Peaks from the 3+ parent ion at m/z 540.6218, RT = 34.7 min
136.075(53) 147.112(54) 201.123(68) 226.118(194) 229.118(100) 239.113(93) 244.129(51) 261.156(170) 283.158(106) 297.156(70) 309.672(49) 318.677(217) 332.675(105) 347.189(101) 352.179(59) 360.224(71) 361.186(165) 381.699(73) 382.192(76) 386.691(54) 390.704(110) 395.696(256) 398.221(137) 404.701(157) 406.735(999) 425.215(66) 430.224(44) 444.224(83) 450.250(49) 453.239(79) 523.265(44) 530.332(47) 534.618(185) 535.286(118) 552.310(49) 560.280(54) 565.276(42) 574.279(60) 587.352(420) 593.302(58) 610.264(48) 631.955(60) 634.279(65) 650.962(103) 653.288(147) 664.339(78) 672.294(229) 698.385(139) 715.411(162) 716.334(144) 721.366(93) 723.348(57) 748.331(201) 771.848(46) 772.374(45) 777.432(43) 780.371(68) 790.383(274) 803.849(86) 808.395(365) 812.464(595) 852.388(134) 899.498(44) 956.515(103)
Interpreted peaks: 147.11 [y1 +K], 261.16 [y2 +N], 360.22 [y3 +V], 530.33 [y5 +GI], 587.35 [y6 +G], 715.41 [y7 +Q], 812.46 [y8 +P], 406.74 [y8 2+], 899.50 [y9 +S], 450.25 [y9 2+], 956.52 [y10 +G], 239.11 [b2 +HT], 425.22 [b3 +K[+58.0055]], 593.30 [b5 +PA], 297.16 [b5 2+], 664.34 [b6 +A], 332.68 [b6 2+], 721.37 [b7 +G], 361.19 [b7 2+], 808.40 [b8 +S], 404.70 [b8 2+], 574.28 [b12 2+], 244.13 [y2-NH3], 698.39 [y7-NH3], 398.22 [y8-NH3 2+], 352.18 [b7-H2O 2+], 790.38 [b8-H2O], 395.70 [b8-H2O 2+], 444.22 [b9-H2O 2+], 565.28 [b12-H2O 2+], 534.62 [p-H2O 3+], 226.12 [int. PQ], 552.31 [int. PQGGIV]
Ranked matches:
1. HTK[+58.0055]PAAGSPQGGIVNK, moderate, 75%

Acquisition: The sample: material: cell lysate; treatment: vehicle (DMSO); time: 4 h. Peptides were generated by digestion with trypsin. The peptides were measured on Orbitrap Fusion.